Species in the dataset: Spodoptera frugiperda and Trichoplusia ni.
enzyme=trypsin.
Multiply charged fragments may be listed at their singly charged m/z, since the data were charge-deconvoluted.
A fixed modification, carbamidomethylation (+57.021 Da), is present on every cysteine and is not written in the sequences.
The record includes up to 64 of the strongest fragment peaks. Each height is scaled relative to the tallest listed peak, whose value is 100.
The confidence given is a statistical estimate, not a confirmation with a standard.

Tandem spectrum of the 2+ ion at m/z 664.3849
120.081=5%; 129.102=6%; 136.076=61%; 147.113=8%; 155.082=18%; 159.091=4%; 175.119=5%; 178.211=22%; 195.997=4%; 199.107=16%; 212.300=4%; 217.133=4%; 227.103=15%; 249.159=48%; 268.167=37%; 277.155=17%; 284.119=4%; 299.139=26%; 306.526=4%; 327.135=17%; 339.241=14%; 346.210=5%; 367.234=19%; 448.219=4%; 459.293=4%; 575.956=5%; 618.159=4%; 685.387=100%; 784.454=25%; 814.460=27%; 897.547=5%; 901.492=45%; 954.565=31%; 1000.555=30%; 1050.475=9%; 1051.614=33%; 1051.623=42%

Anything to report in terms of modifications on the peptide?
No modification to report.

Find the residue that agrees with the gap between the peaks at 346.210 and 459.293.
The observed gap, 113.083, agrees with the residue mass of leucine or isoleucine (L/I), 113.084.

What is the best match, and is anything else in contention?
1. YLPGIVPEIAQK, 99%

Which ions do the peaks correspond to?
- 129.102: y1-H2O
- 136.076: Imm-Y
- 147.113: y1
- 155.082: internal-PG
- 199.107: internal-PE-CO
- 227.103: internal-PE
- 249.159: a2
- 268.167: internal-LPG
- 277.155: b2
- 346.210: y3
- 367.234: internal-PGIV
- 459.293: y4
- 685.387: y6
- 784.454: y7
- 897.547: y8
- 954.565: y9
- 1051.614: y10

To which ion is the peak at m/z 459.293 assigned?
m/z 459.293, ion y4, the last 4 residues (IAQK), charge 1+.